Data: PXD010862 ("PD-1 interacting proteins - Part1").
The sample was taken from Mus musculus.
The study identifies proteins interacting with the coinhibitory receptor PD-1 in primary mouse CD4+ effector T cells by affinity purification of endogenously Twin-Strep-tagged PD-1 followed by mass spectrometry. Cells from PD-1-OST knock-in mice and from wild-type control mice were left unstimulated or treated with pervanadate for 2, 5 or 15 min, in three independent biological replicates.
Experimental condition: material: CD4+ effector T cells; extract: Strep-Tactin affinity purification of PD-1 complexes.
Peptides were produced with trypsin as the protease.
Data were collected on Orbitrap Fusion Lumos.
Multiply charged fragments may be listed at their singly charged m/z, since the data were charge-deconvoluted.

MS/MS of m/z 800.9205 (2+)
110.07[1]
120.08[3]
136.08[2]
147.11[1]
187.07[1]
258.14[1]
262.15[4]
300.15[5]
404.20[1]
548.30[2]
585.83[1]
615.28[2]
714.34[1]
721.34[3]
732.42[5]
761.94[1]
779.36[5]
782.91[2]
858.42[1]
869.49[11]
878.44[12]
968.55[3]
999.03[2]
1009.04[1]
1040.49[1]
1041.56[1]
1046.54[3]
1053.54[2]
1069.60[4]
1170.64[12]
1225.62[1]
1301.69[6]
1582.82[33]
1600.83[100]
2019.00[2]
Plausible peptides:
1) EGLMTTVHAITATQK (prob. 99%)
PTMs: none
Error: -1.6 ppm
Explained intensity: 67%
Precursor neutral mass: 1599.826 Da
Specificity: one end was not made by the enzyme
Order not shown by the fragments: E1-G2, A9-I10, T11-A12, T13-Q14
Marked peaks: 110.07 -> Imm-H | 147.11 -> y1 | 187.07 -> b2 | 258.14 -> y2-NH3 | 300.15 -> b3 | 548.30 -> y5 | 585.83 -> y11^2+ | 615.28 -> b6-H2O | 714.34 -> b7-H2O | 732.42 -> y7 | 869.49 -> y8 | 968.55 -> y9 | 1053.54 -> b10 | 1069.60 -> y10 | 1170.64 -> y11 | 1225.62 -> b12 | 1301.69 -> y12 | 1600.83 -> parent